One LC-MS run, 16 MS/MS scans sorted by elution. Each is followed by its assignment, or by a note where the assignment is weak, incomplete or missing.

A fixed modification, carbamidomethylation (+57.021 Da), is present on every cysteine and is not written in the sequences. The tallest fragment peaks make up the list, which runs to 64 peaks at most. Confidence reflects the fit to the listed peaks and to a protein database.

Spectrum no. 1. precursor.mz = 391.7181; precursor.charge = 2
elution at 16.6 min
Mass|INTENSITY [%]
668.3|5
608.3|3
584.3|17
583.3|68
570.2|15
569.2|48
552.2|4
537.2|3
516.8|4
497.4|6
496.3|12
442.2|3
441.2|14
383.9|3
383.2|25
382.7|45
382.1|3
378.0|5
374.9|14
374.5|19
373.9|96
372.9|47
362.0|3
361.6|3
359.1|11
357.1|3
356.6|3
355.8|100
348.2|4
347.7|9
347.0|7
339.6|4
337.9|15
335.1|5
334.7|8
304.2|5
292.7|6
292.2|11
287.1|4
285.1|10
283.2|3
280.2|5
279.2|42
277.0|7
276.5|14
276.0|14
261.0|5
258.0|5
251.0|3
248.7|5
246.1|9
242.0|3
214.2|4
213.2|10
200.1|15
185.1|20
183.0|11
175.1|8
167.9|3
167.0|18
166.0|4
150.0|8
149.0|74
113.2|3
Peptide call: AQSHIAR, very high, 98%
Molecular formula: C32H55N13O10 | Backbone bonds with an ion: 5 of 6 | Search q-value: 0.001 | Precursor neutral mass: 781.422 Da
Interpreted peaks: y1 175.1, b2-NH3 183.0, b2 200.1, y2 246.1, b3 287.1, y5²⁺ 292.2, y3 359.1, p-H2O²⁺ 382.7, y4 496.3, b5 537.2, y5 583.3, y5 iso1 584.3, b6 608.3

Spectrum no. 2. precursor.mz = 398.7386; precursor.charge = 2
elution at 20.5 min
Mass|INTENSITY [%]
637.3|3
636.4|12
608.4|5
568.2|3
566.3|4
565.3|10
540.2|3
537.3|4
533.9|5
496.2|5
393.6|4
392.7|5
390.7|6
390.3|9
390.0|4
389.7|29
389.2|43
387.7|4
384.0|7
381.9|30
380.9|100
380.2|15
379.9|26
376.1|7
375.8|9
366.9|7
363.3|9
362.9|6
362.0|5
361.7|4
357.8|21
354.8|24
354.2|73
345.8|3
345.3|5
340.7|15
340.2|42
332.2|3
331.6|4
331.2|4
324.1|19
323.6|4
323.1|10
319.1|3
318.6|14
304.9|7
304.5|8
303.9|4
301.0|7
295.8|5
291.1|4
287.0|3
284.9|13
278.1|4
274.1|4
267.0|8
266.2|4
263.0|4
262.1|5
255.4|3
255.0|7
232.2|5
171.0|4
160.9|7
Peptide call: HKTVVAAA, very high, 99%
Molecular formula: C35H61N11O10 | Backbone bonds with an ion: 5 of 7 | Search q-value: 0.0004 | Organism: Arabidopsis thaliana | Precursor neutral mass: 795.463 Da
Interpreted peaks: y3 232.2, b2 266.2, y4 331.2, b7²⁺ 354.2, p-H2O²⁺ 389.7, b5 565.3, b5 iso1 566.3, b6 636.4, b6 iso1 637.3

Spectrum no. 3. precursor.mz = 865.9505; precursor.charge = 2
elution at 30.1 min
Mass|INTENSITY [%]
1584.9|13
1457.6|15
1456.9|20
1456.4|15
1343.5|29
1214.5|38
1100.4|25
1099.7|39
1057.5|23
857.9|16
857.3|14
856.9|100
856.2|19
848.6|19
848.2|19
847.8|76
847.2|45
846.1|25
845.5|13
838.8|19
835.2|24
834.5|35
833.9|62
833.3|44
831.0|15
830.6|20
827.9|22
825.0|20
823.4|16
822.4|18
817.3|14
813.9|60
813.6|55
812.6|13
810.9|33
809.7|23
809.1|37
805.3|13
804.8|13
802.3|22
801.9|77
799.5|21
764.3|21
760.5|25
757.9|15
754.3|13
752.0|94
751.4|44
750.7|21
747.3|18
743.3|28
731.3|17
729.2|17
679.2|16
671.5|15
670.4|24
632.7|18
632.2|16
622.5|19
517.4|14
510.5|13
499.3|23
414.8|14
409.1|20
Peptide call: VLEVDRSANDDELKK, very high, 98%
Molecular formula: C72H123N21O28 | Backbone bonds with an ion: 7 of 14 | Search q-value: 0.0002 | Precursor neutral mass: 1729.886 Da
Interpreted peaks: y4-H2O 499.3, y9²⁺ 510.5, y4 517.4, y5 632.2, y6 747.3, b7 799.5, p-H2O²⁺ 856.9, b10 1099.7, b11 1214.5, b12 1343.5, b14 1584.9

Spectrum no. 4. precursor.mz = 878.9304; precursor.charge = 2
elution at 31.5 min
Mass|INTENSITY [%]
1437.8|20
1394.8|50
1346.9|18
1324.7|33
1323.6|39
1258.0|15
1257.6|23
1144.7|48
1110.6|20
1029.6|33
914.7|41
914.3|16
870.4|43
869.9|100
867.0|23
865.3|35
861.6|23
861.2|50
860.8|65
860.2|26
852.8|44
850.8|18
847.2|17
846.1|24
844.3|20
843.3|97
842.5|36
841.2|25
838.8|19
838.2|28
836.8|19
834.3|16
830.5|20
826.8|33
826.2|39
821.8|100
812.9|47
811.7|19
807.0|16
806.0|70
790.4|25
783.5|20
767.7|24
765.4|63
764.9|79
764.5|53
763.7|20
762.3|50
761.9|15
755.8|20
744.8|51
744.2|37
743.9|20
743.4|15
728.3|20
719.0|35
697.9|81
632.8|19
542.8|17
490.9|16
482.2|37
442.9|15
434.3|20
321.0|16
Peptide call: SFKHLDDHEVDISSK, very high, 99%
Molecular formula: C76H117N21O27 | Backbone bonds with an ion: 10 of 14 | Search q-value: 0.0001 | Precursor neutral mass: 1755.846 Da
Interpreted peaks: y3 321.0, y4 434.3, b8²⁺ 490.9, y12²⁺ 697.9, b12²⁺ 719.0, b6 728.3, y13²⁺ 761.9, b14²⁺ 806.0, b7 843.3, b7 iso1 844.3, p-H2O²⁺ 869.9, y8 914.7, y9 1029.6, y10 1144.7, y11 1257.6, b11 1323.6, b11 iso1 1324.7, y12 1394.8

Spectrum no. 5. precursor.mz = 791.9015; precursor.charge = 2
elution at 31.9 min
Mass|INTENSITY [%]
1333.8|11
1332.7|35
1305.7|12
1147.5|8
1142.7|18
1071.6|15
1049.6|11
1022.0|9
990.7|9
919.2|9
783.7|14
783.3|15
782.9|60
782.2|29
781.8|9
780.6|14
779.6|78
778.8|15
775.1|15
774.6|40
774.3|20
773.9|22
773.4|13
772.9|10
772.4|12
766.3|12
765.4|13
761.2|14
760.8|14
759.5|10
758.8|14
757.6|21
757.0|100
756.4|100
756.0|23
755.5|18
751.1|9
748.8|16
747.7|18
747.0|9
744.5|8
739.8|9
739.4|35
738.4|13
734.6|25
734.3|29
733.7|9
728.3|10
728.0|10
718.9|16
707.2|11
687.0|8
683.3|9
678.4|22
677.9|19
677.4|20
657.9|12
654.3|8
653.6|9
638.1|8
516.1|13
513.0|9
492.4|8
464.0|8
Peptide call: HIGKSPEQIEADMK, high, 90%
Molecular formula: C67H111N19O23S | Backbone bonds with an ion: 5 of 13 | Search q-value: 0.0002 | Organism: Arabidopsis thaliana | Precursor neutral mass: 1581.788 Da
Interpreted peaks: y4 464.0, p-H2O²⁺ 782.9, b9 990.7, y10 1147.5, b12 1305.7, y12 1332.7, y12 iso1 1333.8

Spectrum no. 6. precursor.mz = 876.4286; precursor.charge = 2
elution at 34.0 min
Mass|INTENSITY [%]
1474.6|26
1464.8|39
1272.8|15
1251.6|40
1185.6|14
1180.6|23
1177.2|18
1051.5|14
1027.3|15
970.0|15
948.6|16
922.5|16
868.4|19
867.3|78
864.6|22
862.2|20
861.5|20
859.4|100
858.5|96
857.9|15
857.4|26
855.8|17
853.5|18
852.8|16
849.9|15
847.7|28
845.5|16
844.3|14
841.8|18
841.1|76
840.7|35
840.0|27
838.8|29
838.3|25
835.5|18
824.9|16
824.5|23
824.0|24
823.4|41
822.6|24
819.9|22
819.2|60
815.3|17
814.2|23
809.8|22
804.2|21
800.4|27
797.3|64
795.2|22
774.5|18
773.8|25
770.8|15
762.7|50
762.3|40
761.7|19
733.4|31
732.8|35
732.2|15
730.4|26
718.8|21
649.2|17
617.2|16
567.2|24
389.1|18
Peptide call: STQALAEEQKVSSDMK, very high, 99%
Molecular formula: C71H122N20O29S | Backbone bonds with an ion: 7 of 15 | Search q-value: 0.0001 | Precursor neutral mass: 1750.843 Da
Interpreted peaks: y5 567.2, y6-NH3 649.2, p-H2O²⁺ 867.3, y8 922.5, y9 1051.5, y10 1180.6, b11 1185.6, y11 1251.6, b12 1272.8, b14 1474.6

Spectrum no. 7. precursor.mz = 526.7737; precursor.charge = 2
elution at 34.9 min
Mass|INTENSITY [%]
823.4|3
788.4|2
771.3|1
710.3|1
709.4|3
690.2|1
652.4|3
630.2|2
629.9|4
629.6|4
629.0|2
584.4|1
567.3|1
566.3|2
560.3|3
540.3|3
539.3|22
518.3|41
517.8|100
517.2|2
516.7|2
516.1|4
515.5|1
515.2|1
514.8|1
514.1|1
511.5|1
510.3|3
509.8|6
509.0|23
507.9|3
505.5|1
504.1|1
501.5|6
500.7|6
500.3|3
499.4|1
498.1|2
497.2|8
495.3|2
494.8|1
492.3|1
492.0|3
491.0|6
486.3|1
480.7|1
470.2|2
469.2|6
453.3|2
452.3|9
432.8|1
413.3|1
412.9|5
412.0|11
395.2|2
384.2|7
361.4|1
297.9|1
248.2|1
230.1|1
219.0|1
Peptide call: QTNGLSGFTK, very high, 99%
Molecular formula: C45H73N13O16 | Backbone bonds with an ion: 5 of 9 | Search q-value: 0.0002 | Organism: Arabidopsis thaliana | Precursor neutral mass: 1051.533 Da
Interpreted peaks: b4-NH3 384.2, y8²⁺ 412.0, y4 452.3, y4 iso1 453.3, b5-NH3 497.2, b5-NH3 iso1 498.1, p-H2O²⁺ 517.8, y5 539.3, y5 iso1 540.3, y6 652.4, y7 709.4, y7 iso1 710.3, y8 823.4

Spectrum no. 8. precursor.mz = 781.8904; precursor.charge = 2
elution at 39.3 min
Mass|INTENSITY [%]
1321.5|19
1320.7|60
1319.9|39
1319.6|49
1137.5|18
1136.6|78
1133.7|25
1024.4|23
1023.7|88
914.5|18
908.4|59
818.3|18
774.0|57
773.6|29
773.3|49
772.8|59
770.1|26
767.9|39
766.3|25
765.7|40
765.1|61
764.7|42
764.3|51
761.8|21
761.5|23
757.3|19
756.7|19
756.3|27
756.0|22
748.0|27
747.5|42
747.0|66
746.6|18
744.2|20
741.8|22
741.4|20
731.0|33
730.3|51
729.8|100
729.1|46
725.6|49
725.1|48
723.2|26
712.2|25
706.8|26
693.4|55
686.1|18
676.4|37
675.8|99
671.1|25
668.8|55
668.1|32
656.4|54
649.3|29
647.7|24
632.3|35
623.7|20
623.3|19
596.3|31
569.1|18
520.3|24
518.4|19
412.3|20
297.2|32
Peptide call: AMDLSMKHEYLPK, high, 90%
Molecular formula: C69H111N17O20S2 | Backbone bonds with an ion: 5 of 12 | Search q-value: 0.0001 | Precursor neutral mass: 1561.766 Da
Interpreted peaks: b5 518.4, y4 520.3, y10²⁺ 623.7, y5 or b6 649.3, y12²⁺ 746.6, p-H2O²⁺ 772.8, y7 or b8 914.5, b11 1319.6

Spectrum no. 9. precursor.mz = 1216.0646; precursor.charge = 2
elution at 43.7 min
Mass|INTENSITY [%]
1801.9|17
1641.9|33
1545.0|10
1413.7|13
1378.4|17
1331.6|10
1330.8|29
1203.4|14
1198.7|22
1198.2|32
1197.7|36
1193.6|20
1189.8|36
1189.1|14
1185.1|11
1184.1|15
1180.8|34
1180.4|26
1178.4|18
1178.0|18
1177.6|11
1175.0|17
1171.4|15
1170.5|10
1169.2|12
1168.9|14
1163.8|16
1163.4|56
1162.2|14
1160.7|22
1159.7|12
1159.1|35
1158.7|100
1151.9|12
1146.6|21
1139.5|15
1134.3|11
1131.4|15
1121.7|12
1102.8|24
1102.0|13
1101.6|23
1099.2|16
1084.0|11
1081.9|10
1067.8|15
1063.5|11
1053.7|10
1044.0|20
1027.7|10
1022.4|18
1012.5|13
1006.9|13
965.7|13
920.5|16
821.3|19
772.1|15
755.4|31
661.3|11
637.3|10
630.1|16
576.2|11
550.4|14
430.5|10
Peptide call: GTGTANQCPTIDGGSETFSFKAGK, high, 90%
Molecular formula: C102H159N29O38S | Backbone bonds with an ion: 7 of 23 | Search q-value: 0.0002 | Precursor neutral mass: 2430.115 Da
Interpreted peaks: y5 550.4, y18²⁺ 965.7, b11 or y10 1101.6, y11 1158.7, y12-H2O 1197.7, y13 1330.8, y13 iso1 1331.6, y15 1545.0, y16 1641.9, y17 1801.9

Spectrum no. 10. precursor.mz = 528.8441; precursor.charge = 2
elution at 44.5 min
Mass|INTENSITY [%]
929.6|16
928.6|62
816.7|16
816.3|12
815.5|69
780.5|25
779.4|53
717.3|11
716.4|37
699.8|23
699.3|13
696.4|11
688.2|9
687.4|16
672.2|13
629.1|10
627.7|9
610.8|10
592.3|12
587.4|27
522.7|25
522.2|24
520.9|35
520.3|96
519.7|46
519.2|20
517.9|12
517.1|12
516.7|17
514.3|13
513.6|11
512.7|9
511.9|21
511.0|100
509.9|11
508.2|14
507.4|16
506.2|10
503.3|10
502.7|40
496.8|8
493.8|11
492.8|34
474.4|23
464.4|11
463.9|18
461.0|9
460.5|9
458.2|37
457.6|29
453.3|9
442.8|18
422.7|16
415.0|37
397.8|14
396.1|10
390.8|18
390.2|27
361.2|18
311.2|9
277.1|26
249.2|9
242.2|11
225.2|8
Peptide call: KLVELLSVR, very high, 99%
Molecular formula: C48H89N13O13 | Backbone bonds with an ion: 6 of 8 | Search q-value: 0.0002 | Precursor neutral mass: 1055.674 Da
Interpreted peaks: b2-NH3 225.2, b2 242.2, y3 361.2, b4-NH3 453.3, y4 474.4, p-H2O²⁺ 520.3, y5 587.4, y6 716.4, y6 iso1 717.3, y7 815.5, y8 928.6, y8 iso1 929.6

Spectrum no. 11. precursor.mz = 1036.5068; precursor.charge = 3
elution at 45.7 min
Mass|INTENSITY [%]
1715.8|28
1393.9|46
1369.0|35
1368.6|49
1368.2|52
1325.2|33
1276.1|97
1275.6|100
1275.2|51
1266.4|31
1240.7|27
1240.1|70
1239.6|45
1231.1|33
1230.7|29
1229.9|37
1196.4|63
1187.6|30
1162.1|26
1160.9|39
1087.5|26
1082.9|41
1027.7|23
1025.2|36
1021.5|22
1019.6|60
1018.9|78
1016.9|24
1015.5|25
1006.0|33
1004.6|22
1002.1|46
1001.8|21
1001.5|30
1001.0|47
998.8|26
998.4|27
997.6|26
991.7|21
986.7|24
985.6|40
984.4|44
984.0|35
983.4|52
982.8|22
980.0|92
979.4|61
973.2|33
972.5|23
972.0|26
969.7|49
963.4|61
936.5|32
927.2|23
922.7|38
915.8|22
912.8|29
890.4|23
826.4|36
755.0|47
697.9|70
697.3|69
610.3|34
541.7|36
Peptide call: SDVASVASADEFEYKDPVDGSISKHQGIR, high, 90%
Molecular formula: C133H207N37O49 | Backbone bonds with an ion: 10 of 28 | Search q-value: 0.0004 | Precursor neutral mass: 3106.499 Da
Interpreted peaks: y5 610.3, y14²⁺ 755.0, y25³⁺ 912.8, y26³⁺ 936.5, b19-H2O²⁺ 1004.6, y10 1082.9, y20²⁺ 1160.9, y21²⁺ 1196.4, y22²⁺ 1239.6, y23²⁺ 1275.2, y25²⁺ 1368.2, y13 1393.9

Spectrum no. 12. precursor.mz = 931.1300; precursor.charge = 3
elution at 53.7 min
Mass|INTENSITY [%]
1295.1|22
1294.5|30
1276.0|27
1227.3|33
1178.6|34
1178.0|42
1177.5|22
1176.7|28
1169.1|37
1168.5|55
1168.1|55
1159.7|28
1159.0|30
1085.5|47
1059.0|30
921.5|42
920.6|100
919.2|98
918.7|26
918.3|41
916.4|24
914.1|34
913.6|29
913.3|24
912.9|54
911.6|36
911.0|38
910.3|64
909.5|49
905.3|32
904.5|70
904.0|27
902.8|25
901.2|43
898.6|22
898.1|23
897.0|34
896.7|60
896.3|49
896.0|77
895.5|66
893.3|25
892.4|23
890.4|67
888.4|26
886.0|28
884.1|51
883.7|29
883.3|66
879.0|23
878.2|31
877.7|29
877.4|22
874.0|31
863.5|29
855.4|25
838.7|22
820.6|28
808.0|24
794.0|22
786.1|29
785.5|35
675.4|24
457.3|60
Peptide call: SGPPPGFTGAKQNEFVDAAGTSAFPGVGK, high, 90%
Molecular formula: C125H187N33O40 | Backbone bonds with an ion: 10 of 28 | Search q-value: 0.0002 | Precursor neutral mass: 2790.368 Da
Interpreted peaks: y5 457.3, y7 675.4, b16²⁺ 808.0, y9 863.5, y27³⁺ 883.3, b18²⁺ 901.2, y10 920.6, y10 iso1 921.5, b22²⁺ 1059.0, b24²⁺ 1168.5, y24²⁺ 1178.6, y25²⁺ 1227.3, y26²⁺ 1276.0

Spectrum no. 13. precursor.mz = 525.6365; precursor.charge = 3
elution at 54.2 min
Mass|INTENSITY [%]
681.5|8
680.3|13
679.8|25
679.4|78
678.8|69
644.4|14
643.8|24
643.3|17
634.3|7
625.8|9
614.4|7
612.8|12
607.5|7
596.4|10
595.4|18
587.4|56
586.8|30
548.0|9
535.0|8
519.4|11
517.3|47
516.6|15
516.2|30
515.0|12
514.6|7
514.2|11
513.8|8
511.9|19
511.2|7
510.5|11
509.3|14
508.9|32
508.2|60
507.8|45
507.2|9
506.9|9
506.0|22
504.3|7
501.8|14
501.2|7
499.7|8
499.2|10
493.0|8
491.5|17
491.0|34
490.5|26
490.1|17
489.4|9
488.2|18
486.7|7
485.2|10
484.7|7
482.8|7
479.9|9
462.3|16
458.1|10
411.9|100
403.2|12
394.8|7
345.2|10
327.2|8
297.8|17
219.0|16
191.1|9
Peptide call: AFALLSEEGIAKGIR, high, 90%
Molecular formula: C71H119N19O21 | Backbone bonds with an ion: 5 of 14 | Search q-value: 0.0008 | Precursor neutral mass: 1573.888 Da
Interpreted peaks: a2 191.1, b2 219.0, y3 345.2, b4 403.2, y9²⁺ 486.7, b5 or b10²⁺ 516.2, y11²⁺ 586.8, y12²⁺ 643.3, y13²⁺ 679.4

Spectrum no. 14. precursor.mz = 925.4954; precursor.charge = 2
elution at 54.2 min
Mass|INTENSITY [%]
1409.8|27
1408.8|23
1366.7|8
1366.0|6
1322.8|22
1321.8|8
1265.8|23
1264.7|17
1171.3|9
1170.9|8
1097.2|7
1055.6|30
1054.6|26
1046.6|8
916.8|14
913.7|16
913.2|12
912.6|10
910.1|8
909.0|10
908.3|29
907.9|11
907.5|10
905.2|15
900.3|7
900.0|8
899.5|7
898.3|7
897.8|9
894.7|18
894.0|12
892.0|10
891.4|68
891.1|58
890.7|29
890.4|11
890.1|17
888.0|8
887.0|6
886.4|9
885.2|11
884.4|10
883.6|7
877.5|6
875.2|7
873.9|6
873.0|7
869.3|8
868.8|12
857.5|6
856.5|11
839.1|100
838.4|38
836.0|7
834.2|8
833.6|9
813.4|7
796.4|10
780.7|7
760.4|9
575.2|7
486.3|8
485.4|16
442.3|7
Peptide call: SSPAVSGPLPAWSQPIQK, high, 90%
Molecular formula: C84H132N22O25 | Backbone bonds with an ion: 6 of 17 | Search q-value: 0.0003 | Precursor neutral mass: 1848.976 Da
Interpreted peaks: b5 442.3, y4 485.4, b9 796.4, y16²⁺ 838.4, p-H2O²⁺ 916.8, y9 1054.6, y11 1264.7, y12 1321.8, y13 1408.8

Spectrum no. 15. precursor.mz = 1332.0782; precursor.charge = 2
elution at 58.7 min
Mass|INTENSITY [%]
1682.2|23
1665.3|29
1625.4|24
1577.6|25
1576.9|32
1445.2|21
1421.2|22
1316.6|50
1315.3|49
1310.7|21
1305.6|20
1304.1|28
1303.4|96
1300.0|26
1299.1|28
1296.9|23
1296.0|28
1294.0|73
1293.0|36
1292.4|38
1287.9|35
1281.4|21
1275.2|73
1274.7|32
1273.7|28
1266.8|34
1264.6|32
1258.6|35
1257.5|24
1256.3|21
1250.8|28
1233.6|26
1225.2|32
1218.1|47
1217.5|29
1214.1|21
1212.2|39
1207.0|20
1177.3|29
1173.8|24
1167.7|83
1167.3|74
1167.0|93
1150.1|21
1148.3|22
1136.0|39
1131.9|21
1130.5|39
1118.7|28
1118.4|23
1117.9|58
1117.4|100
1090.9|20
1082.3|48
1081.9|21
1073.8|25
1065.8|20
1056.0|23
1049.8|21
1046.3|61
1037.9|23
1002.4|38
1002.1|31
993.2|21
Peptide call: GQGYNNGYANQDSNMYATAAAAVPGAS, low, 60%
Precursor neutral mass: 2662.142 Da
Interpreted peaks: b11 1167.3

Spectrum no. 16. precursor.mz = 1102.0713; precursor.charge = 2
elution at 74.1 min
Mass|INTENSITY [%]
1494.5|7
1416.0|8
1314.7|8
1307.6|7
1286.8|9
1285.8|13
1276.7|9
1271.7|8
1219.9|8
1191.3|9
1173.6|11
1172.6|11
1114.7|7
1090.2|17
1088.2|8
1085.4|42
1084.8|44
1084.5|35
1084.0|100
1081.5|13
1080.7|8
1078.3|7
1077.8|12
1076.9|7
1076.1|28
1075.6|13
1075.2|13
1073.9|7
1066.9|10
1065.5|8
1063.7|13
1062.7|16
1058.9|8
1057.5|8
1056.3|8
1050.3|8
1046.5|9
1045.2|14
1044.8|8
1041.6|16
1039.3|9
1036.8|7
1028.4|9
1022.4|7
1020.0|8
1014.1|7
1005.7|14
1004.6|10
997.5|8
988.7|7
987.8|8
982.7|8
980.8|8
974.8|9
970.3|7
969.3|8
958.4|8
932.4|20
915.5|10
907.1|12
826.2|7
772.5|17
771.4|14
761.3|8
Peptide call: LNLAALIFANMVGNENTQNR, high, 90%
Molecular formula: C94H155N29O30S | Backbone bonds with an ion: 5 of 19 | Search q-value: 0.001 | Organism: Arabidopsis thaliana | Precursor neutral mass: 2202.128 Da
Interpreted peaks: y6 761.3, y8 932.4, b10 1041.6, b11 1172.6, b12 1271.7, y11 1276.7

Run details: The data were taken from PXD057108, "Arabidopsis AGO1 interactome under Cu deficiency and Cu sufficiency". Sample from Arabidopsis thaliana. The study searches for proteins interacting with ARGONAUTE 1 (AGO1) in Arabidopsis seedlings grown under copper deficiency or copper sufficiency. Twin-Strep-tagged AGO1 complexes from independent transgenic lines were affinity purified and identified by tandem MS, with a TST-GFP line as a control for nonspecific binding. The sample: strain: Col-0; material: seedlings; time: 12 days growth; extract: Strep-Tactin affinity purification of TST-AGO1 complexes. The digestion used trypsin. MS instrument: Orbitrap Fusion | fragmentation: CID. Fragment m/z values are accurate only to about 0.5.